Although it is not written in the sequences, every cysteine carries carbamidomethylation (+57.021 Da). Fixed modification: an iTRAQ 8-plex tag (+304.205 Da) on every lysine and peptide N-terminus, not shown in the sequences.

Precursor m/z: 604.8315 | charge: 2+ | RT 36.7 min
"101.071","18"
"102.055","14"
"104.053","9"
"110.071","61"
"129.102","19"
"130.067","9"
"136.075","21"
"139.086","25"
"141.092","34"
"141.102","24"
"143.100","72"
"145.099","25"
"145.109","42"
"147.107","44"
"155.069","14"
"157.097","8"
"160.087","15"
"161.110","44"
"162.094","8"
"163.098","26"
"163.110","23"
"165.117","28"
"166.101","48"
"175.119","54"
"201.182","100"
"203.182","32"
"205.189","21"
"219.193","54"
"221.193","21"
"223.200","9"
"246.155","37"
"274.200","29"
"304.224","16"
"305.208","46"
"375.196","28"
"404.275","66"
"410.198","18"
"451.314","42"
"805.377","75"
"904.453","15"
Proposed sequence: VPFADEAR
Certainty: confident
Modified residues: only the fixed ones
Molecular formula: C47[13C]7H85N14[15N]O16
Monoisotopic mass: 1207.6504 Da
Bond coverage: 4 of 7
Protein: Staphylococcal nuclease domain-containing protein 1 (Tudor-SN, Q9W0S7)
Precursor neutral mass: 1207.648 Da
Stretches of unproven order: P2-D5
Explained peaks: 805.377 y7 | 404.275 b1 | 175.119 y1 | 246.155 y2 | 375.196 y3 | 102.055 immonium E

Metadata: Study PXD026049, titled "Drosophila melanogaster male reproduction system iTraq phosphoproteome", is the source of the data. Sample species: Drosophila melanogaster. Recorded for this sample: material: male reproductive system (testis, accessory gland, ejaculatory duct, ejaculatory bulb); extract: TiO2 phosphopeptide enrichment; mixed conditions: Wolbachia wMel-infected and uninfected males, 3 replicates each. Enzyme: trypsin. The instrument was Q Exactive HF, and the fragmentation method was HCD.